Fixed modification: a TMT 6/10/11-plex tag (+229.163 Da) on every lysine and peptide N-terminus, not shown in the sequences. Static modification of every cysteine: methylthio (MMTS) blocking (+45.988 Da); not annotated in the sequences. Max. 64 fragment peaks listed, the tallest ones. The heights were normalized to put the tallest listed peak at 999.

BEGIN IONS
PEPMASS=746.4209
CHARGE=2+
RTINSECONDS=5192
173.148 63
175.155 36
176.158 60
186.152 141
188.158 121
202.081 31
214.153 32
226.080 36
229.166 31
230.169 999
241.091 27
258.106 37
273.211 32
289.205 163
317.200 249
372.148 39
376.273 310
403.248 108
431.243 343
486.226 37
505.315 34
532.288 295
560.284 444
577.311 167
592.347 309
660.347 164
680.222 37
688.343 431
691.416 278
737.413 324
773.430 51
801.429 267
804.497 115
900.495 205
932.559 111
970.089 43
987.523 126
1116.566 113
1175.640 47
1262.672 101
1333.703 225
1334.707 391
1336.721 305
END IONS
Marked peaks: 376.273 is y(1) | 505.315 is y(2) | 592.347 is y(3) | 691.416 is y(4) | 804.497 is y(5) | 932.559 is y(6) | 1175.640 is y(8) | 317.200 is b(1) | 431.243 is b(2) | 560.284 is b(3) | 688.343 is b(4) | 801.429 is b(5) | 900.495 is b(6) | 987.523 is b(7) | 1116.566 is b(8) | 289.205 is a(1) | 403.248 is a(2) | 532.288 is a(3) | 660.347 is a(4) | 773.430 is a(5) | 737.413 is precursor-H2O²⁺ | 258.106 is internal EQ | 372.148 is internal NEQ | 230.169 is tag ion
Call: SNEQIVSEK (confident)
Molecular formula: C58[13C]8H112N14[15N]2O22; Calculated monoisotopic mass: 1490.8346 Da; Mass error: -4.9 ppm; Bond coverage: 8 of 8; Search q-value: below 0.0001; Protein match: Calpastatin (Cast, P27321); Protein positions: 122-130

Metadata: The study covers Mus musculus and Rattus norvegicus. Digestion protease: trypsin. Instrument: Q Exactive HF.